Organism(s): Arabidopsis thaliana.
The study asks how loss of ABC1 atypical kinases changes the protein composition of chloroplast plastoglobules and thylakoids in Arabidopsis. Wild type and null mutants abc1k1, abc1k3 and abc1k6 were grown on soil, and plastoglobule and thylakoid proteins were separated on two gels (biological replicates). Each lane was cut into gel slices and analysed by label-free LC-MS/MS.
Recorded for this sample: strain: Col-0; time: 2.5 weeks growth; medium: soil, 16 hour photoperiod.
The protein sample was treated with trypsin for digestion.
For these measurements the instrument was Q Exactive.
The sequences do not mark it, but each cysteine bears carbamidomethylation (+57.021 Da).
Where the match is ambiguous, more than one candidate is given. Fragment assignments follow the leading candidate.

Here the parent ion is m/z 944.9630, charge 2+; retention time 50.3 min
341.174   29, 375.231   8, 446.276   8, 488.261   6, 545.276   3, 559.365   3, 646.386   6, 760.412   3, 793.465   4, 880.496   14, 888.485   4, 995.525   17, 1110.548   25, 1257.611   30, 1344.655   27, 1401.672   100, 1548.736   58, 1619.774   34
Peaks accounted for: {"375.231": "y(3) +SLR", "446.276": "y(4) +A", "559.365": "y(5) +L", "646.386": "y(6) +S", "793.465": "y(7) +F", "880.496": "y(8) +S", "995.525": "y(9) +D", "1110.548": "y(10) +D", "1257.611": "y(11) +F", "1344.655": "y(12) +S", "1401.672": "y(13) +G", "1548.736": "y(14) +F", "1619.774": "y(15) +A", "488.261": "b(5)", "545.276": "b(6) +G"}
Ranked matches:
* [Acetyl]-AGVAFGSFDDSFSLASLR - very strong
Precursor mass error: +5.9 ppm
Bond coverage: 13 of 17
Order taken from the database: A1-V3, S16-R18